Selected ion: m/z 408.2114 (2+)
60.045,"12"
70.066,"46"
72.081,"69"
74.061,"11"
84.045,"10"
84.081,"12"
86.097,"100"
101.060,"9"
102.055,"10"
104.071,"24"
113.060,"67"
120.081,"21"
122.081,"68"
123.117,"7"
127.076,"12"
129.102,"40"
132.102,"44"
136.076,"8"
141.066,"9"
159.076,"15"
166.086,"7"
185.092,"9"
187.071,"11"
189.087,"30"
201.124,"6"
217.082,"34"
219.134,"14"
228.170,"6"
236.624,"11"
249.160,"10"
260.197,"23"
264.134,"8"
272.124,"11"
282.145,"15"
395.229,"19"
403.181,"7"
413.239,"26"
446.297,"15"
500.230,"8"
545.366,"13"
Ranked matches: {"SEVSPPSL": "90%", "SESVPPVT": "5%"}
The fragments do not clearly separate these candidates.
Mods: none
Molecular formula: C35H58N8O14
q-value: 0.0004
Source protein: Serine/threonine-protein kinase 10 (STK10, O94804)
Position in protein: 345-352
Species: Homo sapiens
Residues whose order the peaks leave open: S1-E2, V3-S4
Identified fragments (best match): {"a1": 60.05, "imm. P": 70.07, "imm. V": 72.08, "imm. E-H2O": 84.05, "imm. L/I": 86.10, "imm. E": 102.06, "y1": 132.10, "int SP": 185.09, "a2": 189.09, "y2-H2O": 201.12, "b2": 217.08, "y2": 219.13, "int SPP-H2O": 264.13, "int SPP": 282.15, "y4-H2O": 395.23, "b4": 403.18, "y4": 413.24, "b5": 500.23}

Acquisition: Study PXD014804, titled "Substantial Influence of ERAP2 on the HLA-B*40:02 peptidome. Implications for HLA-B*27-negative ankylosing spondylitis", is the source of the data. The sample material stems from Homo sapiens. Recorded for this sample: strain: HMy2.C1R transfected with HLA-B*40:02; material: B lymphoblastoid cells; extract: HLA class I-bound peptides (W6/32 immunoaffinity, acid elution). Proteolytic digestion was not part of the sample preparation. Setup: Q Exactive, HCD.